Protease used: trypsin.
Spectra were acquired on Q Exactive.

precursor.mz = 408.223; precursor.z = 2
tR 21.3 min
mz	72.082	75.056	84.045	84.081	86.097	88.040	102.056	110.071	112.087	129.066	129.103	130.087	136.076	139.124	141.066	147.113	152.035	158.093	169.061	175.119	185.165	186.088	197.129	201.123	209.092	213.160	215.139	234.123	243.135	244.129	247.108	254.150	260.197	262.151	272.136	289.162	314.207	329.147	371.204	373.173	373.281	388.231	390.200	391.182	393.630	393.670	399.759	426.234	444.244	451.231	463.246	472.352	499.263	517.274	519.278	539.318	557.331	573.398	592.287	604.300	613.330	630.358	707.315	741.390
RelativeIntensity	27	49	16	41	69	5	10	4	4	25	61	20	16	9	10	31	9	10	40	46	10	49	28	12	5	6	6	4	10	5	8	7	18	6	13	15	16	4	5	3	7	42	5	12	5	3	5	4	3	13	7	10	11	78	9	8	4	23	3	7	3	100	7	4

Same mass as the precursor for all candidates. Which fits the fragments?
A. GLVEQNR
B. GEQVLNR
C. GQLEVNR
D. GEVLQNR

Choose C, GQLEVNR. Series b and y, matched ions: 2 for A, 2 for B, 6 for C and 2 for D.

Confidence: very strong
Peak annotations:
72.08 → imm(V)
84.05 → imm(E-H2O)
86.10 → imm(L/I)
102.06 → imm(E)
112.09 → imm(R-NH3)
158.09 → a2
169.06 → b2-NH3
175.12 → y1
186.09 → b2
215.14 → LE-CO internal
243.14 → LE internal
272.14 → y2-NH3
289.16 → y2
371.20 → y3-NH3
388.23 → y3
499.26 → y4-H2O
517.27 → y4
613.33 → y5-NH3
630.36 → y5
741.39 → y6-NH3